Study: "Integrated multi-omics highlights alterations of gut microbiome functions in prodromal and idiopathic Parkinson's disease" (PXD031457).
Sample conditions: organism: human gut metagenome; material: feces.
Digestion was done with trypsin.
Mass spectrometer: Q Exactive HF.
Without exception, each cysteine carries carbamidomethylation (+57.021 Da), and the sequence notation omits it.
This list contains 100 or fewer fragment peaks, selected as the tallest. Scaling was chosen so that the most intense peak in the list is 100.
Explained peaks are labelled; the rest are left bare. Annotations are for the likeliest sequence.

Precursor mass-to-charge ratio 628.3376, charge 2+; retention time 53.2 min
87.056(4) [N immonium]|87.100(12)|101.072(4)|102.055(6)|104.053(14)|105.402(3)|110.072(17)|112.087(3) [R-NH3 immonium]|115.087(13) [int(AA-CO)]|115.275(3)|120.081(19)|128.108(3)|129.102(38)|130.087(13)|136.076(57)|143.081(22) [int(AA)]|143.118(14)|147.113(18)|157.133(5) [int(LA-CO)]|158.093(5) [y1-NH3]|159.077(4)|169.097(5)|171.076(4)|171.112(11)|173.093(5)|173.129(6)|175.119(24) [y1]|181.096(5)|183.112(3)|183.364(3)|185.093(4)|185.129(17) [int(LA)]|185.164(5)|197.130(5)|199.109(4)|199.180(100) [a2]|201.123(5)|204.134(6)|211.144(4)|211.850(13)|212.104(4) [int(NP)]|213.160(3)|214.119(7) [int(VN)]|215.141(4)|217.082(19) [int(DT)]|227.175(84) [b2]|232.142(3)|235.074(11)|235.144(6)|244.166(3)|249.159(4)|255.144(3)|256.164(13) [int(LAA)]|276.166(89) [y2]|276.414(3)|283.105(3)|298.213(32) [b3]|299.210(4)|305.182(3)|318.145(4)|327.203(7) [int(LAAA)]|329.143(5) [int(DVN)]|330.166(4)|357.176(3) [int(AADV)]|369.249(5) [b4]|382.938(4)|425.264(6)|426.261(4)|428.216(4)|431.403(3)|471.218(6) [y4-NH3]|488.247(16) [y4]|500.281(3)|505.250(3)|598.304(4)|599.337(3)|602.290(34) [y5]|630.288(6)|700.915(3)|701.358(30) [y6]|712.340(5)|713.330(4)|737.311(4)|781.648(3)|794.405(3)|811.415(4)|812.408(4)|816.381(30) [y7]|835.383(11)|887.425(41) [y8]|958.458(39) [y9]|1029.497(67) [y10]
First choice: ILAAADVNPDTR (99%)
Elemental formula: C53H90N16O19; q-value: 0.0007; Precursor neutral mass: 1254.661 Da; Stretches of unproven order: P9-D10